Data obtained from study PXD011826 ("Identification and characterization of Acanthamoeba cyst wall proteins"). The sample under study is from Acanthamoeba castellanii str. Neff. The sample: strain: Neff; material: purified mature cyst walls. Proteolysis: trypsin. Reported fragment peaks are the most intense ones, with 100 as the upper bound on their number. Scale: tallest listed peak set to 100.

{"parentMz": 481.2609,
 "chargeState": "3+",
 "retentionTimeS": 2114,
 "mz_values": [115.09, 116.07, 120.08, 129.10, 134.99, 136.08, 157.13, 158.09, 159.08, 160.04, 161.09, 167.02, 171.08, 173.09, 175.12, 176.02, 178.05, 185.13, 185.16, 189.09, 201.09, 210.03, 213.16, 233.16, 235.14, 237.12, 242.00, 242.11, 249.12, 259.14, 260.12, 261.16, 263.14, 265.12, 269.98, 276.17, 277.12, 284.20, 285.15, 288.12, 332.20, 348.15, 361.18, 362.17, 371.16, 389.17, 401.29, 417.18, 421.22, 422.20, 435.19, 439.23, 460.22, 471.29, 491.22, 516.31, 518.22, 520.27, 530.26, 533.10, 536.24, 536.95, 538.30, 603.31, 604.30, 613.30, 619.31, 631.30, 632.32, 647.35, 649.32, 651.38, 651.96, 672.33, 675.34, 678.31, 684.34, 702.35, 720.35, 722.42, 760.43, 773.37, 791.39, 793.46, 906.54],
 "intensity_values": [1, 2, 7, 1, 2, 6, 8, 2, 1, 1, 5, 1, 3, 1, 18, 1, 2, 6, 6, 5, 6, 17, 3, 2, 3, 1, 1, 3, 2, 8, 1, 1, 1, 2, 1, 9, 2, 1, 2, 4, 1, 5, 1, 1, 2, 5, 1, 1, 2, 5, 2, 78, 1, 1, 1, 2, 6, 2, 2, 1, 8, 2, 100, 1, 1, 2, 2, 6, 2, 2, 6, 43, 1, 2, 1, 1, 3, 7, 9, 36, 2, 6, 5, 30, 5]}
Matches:
  TSAEFLAALVYTR: 0.99
Explained intensity: 87%
Backbone bonds with an ion: 11 of 12
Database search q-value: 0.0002
Order not fixed by the main ion series: T1-S2
Matched peaks: imm. F = 120.08, imm. Y = 136.08, int(LA-CO) = 157.13, y1-NH3+ = 158.09, int(SA) = 159.08, a2+ = 161.09, b2-H2O+ = 171.08, int(AE-CO) = 173.09, y1+ = 175.12, int(LA) = 185.13, int(LV-CO) = 185.16, b2+ = 189.09, int(AE) = 201.09, int(LV) = 213.16, int(FL-CO) = 233.16, int(VY-CO) = 235.14, int(YT-CO) = 237.12, b3-H2O+ = 242.11, int(EF-CO) = 249.12, y2-NH3+ = 259.14, b3+ = 260.12, int(FL) = 261.16, int(VY) = 263.14, int(YT) = 265.12, y2+ = 276.17, int(EF) = 277.12, int(ALV) = 284.20, int(SAE) = 288.12, int(FLA) = 332.20, int(AEF) = 348.15, b4-H2O+ = 371.16, b4+ = 389.17, y3-H2O+ = 421.22, y3-NH3+ = 422.20, int(SAEF) = 435.19, y3+ = 439.23, b5-H2O+ = 518.22, b5+ = 536.24, y4+ = 538.30, b6-H2O+ = 631.30, b6+ = 649.32, y5+ = 651.38, b7-H2O+ = 702.35, b7+ = 720.35, y6+ = 722.42, b8-H2O+ = 773.37, b8+ = 791.39, y7+ = 793.46, y8+ = 906.54